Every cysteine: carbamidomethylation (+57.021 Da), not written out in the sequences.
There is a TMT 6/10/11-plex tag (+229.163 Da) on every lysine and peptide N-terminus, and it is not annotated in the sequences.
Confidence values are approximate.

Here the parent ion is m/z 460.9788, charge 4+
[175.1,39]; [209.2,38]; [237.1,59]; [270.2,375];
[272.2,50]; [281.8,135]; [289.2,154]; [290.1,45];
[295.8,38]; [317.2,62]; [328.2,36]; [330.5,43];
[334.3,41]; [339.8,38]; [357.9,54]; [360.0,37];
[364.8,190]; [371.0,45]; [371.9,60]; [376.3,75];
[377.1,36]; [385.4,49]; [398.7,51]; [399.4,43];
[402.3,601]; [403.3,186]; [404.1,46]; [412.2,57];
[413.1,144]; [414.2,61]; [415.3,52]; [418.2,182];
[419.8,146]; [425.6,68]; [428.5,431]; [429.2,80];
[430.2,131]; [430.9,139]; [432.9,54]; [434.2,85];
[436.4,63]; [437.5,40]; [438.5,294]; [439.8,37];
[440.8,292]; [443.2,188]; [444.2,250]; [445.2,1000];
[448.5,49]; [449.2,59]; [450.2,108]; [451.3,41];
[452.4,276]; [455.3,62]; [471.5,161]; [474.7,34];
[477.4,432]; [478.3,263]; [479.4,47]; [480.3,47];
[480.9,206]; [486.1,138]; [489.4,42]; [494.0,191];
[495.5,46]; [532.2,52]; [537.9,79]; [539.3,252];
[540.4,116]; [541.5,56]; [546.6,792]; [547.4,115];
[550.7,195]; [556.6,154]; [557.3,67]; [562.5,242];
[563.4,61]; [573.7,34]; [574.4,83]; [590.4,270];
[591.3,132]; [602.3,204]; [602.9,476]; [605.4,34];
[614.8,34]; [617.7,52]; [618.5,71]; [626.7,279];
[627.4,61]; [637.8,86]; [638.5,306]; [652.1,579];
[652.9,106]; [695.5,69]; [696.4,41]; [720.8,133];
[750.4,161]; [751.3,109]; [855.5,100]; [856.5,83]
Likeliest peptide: SCICHVCGVHLNR, near certain
Modified residues: only the fixed ones | Elemental formula: C72[13C]4H126N25[15N]O21S3 | Calculated monoisotopic mass: 1839.8858 Da | Matched intensity: 42% | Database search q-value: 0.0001 | Taxon: Homo sapiens
Peak annotations: y1 at 175.1; y4++ at 270.2; y2-NH3 at 272.2; y2 at 289.2; b1 at 317.2; y3 at 402.3; y3 isotope at 403.3; y7++ at 428.5; b5++ at 444.2; b2 at 477.4; b6++ at 494.0; y4 at 539.3; y4 isotope at 540.4; y9++ at 546.6; b3 at 590.4; b3 isotope at 591.3; b8++ at 602.3; y10++ at 626.7; y5 at 638.5; b9++ at 652.1; y6 at 695.5; y6 isotope at 696.4; b4 at 750.4; y7 at 855.5

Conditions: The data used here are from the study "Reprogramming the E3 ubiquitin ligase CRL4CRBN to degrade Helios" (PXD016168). Sample organism: Homo sapiens. Sample details: run type: fraction series; strain: Jurkat; material: cells; health: T-cell acute lymphoblastic leukemia cell line; time: 4 hours; tmt channels: vehicle (DMSO) x3, ALV1 1 µM, ALV2 1 µM; fraction: 11. The peptides come from proteins digested with trypsin. How were the spectra acquired? On Orbitrap Fusion Lumos, using CID. The fragment scans are low resolution (about ±0.5 m/z).